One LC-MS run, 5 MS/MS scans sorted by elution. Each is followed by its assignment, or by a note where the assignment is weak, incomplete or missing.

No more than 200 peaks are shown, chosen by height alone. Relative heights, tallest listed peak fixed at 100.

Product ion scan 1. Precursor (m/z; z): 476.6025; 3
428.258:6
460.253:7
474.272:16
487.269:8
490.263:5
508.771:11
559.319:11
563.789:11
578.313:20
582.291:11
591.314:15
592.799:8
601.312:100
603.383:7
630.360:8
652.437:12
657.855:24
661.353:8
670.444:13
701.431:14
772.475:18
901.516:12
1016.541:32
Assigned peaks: y4 at 474.272, y6 at 701.431, y7 at 772.475, y8 at 901.516, y9 at 1016.541, y9^2 at 508.771, y11^2 at 601.312, y12^2 at 657.855, y10-H2O^2 at 563.789, y11-NH3^2 at 592.799
Assignment: IIGQDEAVKAIS(fo)R (85%)
Modified residues: formylation on S12
Mass error: +5.4 ppm
Matched intensity: 66%

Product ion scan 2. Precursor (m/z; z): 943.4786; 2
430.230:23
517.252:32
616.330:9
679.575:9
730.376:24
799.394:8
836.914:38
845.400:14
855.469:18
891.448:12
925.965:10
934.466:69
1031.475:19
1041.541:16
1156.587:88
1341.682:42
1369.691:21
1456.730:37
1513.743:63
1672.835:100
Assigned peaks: y4 at 430.230, y6 at 616.330, y7 at 730.376, y8 at 845.400, y9 at 1031.475, y15 at 1672.835, y15^2 at 836.914, b8 at 855.469, b9 at 1041.541, b10 at 1156.587, b12 at 1369.691, b13 at 1456.730, b14 at 1513.743, precursor-H2O^2 at 934.466
Assignment: NVSGEVIRWN(deam)NVSGPEK (98%)
Modified residues: deamidation on N10
Mass error: +5.1 ppm
Matched intensity: 83%

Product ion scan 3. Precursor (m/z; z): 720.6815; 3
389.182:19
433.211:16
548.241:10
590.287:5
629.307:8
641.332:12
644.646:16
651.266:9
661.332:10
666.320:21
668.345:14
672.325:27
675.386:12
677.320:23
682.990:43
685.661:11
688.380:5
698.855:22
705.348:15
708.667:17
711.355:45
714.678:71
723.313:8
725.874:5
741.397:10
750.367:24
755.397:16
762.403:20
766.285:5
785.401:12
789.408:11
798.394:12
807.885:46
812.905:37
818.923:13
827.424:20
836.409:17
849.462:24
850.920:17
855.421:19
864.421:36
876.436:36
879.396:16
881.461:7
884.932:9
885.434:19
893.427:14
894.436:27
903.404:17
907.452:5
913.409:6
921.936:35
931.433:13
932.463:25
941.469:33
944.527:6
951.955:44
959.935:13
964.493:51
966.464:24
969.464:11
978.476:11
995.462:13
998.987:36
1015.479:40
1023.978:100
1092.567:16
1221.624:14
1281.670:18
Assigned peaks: no ion series assigned
Assignment: unassigned

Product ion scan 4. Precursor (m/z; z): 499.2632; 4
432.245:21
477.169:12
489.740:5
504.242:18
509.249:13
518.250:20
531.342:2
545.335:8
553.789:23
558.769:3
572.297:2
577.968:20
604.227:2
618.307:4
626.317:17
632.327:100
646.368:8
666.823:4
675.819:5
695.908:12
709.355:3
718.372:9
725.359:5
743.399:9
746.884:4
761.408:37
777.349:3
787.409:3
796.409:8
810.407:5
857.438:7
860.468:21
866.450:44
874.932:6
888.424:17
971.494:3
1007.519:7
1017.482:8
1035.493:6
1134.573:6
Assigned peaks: y4 at 432.245, y5 at 545.335, y7 at 761.408, y8 at 860.468, y11^2 at 646.368, y12^2 at 695.908, y15^2 at 866.450, y15^3 at 577.968, y16^3 at 632.327, b5 at 604.227, b9 at 1134.573, b12^2 at 725.359, b14^2 at 810.407, y7-H2O at 743.399, y15-H2O^2 at 857.438, b9-H2O^2 at 558.769, int. VRKF at 531.342
Assignment: VYD(-h2o)DEVRKFVESLGVEK (35%); VYDD(-h2o)EVRKFVESLGVEK (35%); VYDDE(-h2o)VRKFVESLGVEK (15%)

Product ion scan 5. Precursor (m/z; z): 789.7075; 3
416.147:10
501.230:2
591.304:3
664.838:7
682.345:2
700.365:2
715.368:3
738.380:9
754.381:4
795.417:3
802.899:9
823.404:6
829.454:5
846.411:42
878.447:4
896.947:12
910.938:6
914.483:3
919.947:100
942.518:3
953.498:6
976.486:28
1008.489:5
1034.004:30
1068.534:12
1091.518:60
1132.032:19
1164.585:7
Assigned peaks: y8 at 754.381, y12^2 at 591.304, y13^2 at 664.838, y14^2 at 738.380, y15^2 at 802.899, y16^2 at 846.411, y17^2 at 919.947, y18^2 at 976.486, y19^2 at 1034.004, y20^2 at 1091.518, b4 at 416.147, y10-NH3 at 1008.489, y12-NH3 at 1164.585, y17-H2O^2 at 910.938
Assignment: NADDIFSEFFGVS(fo)RPSGPSGPR (30%)

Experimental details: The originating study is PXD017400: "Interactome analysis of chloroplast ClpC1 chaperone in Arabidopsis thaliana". The biological source of the sample is Arabidopsis thaliana. In vivo substrate trapping of the chloroplast chaperone CLPC1 in Arabidopsis thaliana. Rosette leaf extracts from plants expressing STREPII-tagged CLPC1 wild type or a Walker B trap mutant were affinity purified and analysed by gel-slice LC-MS/MS to find enriched interactors. Recorded for this sample: material: rosette leaf, StrepTactin affinity eluate. Digestion: trypsin. Data were collected on Q Exactive.